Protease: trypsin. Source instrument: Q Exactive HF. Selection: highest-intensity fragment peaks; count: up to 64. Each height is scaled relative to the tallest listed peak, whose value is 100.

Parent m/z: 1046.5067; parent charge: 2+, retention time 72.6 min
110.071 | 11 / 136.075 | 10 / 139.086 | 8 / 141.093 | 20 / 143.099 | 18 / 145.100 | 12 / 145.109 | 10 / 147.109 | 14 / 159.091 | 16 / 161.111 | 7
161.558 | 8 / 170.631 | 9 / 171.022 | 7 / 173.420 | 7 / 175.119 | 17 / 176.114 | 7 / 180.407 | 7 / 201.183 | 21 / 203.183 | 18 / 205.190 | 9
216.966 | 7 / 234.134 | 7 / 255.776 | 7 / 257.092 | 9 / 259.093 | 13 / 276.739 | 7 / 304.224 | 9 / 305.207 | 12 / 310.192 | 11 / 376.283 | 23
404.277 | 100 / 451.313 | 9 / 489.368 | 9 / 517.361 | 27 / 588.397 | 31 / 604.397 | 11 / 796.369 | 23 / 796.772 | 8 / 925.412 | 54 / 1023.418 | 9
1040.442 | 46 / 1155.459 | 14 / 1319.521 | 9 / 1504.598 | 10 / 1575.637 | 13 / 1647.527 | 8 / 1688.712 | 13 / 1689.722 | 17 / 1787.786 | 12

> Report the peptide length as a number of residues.
It has 14 residues.

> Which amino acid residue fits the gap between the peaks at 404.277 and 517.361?
The match is leucine or isoleucine (L/I): gap 113.084, residue mass 113.084.

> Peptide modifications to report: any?
Modified: yes (an iTRAQ 8-plex tag on the N-terminus and deamidation on N7).

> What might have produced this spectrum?
[+304.2054]-VIAWYDN[+0.9840]EWGYSQR
Certainty: 0.98

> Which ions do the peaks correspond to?
175.12 is y1, 796.37 is y6, 925.41 is y7, 1040.44 is y8, 1155.46 is y9, 1504.60 is y11, 1575.64 is y12, 1688.71 is y13, 404.28 is b1, 517.36 is b2, 588.40 is b3, 1023.42 is y8-NH3, 376.28 is a1, 489.37 is a2, 136.08 is imm Y, 159.09 is imm W, 305.21 is cleaved tag, 1689.72 is y13 isotope

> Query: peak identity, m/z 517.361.
The m/z 517.361 peak is b2, meaning the first 2 residues (VI), charge 1+.

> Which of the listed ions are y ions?
y1, y6, y7, y8, y9, y11, y12 and y13.

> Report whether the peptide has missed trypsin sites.
None were missed.

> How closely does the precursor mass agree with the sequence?
Calc. m/z 1046.5075, error -0.8 ppm.